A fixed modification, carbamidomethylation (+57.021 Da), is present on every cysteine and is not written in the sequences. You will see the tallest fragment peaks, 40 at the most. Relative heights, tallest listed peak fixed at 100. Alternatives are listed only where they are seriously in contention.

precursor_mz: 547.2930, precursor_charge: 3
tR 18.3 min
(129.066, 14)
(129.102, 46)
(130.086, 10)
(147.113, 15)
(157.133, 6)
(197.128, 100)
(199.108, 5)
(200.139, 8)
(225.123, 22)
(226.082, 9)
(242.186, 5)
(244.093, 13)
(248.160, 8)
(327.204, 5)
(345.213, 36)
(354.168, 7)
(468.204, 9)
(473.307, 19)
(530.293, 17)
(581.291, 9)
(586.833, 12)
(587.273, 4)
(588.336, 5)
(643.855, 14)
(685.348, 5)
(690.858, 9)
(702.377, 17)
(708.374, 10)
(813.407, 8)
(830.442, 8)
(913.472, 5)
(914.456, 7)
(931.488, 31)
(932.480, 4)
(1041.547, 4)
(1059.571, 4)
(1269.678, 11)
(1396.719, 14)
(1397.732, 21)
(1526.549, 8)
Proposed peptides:
  [-17.0265]-QIENLKTQNDKPTK	99%
PTMs: cyclisation to pyroglutamate on the N-terminus; Theoretical neutral mass: 1638.8577 Da; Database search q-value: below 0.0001; From protein: peptidylprolyl isomerase (SMACR_06278, A0A8S9A301); Protein positions: 156-169; Residues whose order the peaks leave open: Q1-I2
Peak identities:
- y1, 147.11
- y2, 248.16
- y3, 345.21
- y4, 473.31
- y5, 588.34
- y6, 702.38
- y7, 830.44
- y8, 931.49
- y9, 1059.57
- y9^2+, 530.29
- y10^2+, 586.83
- y11^2+, 643.86
- y12^2+, 708.37
- b2, 225.12
- b3, 354.17
- b4, 468.20
- b5, 581.29
- y1-H2O, 129.10
- y1-NH3, 130.09
- y3-H2O, 327.20
- y6-NH3, 685.35
- y7-NH3, 813.41
- y8-H2O, 913.47
- y8-NH3, 914.46
- y11-NH3, 1269.68
- y12-H2O, 1397.73
- a2, 197.13
- internal-PT, 199.11
- internal-EN-H2O, 226.08
- internal-LK, 242.19
- internal-EN, 244.09

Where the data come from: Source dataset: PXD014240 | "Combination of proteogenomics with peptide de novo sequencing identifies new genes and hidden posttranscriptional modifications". The material is from Sordaria macrospora. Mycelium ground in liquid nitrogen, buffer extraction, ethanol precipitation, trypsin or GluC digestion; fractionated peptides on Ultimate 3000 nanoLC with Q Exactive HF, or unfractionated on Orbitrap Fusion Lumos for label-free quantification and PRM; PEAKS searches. Conditions of this sample: strain: R19027 (wild type); genotype: wild type; genome: PRJNA391581; material: mycelium; time: 7 days; medium: BMM liquid medium; method: trypsin digestion, pH 8. Proteins were digested with trypsin.